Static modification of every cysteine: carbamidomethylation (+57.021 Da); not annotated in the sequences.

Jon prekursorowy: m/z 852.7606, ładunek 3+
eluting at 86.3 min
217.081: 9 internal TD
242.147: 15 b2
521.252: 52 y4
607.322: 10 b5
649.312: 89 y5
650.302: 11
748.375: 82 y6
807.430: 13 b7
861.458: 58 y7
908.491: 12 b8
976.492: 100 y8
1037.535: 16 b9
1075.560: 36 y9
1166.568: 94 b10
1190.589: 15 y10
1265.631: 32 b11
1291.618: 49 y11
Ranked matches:
1) IQVEHTVTEEVTDVDLVQSQMR [almost certain, 99%]
Chemical formula: C107H178N30O40S | Calculated monoisotopic mass: 2555.2537 Da | Matched intensity: 98% | Cleavages seen: 14 of 21 | Neutral mass: 2555.260 Da | Stretches of unproven order: I1-Q2, V3-H5, T6-V7, S19-R22

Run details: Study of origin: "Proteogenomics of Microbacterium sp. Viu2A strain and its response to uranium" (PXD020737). The sample derives from Microbacterium sp. The sample: strain: Viu2A. Digestion enzyme: trypsin. What were the spectra measured on? Q Exactive HF.